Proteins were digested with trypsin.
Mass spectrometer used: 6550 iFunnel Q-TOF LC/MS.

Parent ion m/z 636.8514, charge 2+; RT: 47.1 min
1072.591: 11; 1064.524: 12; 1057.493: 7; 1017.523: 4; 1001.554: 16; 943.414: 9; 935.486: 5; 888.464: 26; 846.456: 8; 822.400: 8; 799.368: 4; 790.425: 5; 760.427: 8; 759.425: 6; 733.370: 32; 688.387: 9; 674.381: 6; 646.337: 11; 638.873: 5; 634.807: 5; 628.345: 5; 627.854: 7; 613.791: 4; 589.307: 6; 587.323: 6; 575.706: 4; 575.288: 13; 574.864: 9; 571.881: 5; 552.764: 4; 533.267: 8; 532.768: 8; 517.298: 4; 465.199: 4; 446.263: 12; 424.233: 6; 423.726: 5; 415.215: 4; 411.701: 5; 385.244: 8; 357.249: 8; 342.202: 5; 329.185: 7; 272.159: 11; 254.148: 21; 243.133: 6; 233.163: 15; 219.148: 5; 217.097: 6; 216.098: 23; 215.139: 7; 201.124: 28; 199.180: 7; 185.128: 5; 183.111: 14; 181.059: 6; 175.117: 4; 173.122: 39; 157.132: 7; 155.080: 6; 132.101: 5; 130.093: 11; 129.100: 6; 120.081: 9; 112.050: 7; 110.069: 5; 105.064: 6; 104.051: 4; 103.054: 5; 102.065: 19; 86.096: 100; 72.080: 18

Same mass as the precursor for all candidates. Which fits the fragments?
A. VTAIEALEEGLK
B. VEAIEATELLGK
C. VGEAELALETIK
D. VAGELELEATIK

A
The matched b and y ions number 10 for A, 1 for B, 1 for C and 1 for D.

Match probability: 0.99
Identified fragments: 72.080 = imm V | 86.096 = imm L/I | 183.111 = b2-H2O+ | 201.124 = b2+ | 254.148 = b3-H2O+ | 272.159 = b3+ | 357.249 = a4+ | 385.244 = b4+ | 446.263 = y4+ | 587.323 = y11++ | 627.854 = prec-H2O++ | 628.345 = prec-NH3++ | 688.387 = y6+ | 759.425 = y7+ | 888.464 = y8+ | 1001.554 = y9+ | 1072.591 = y10+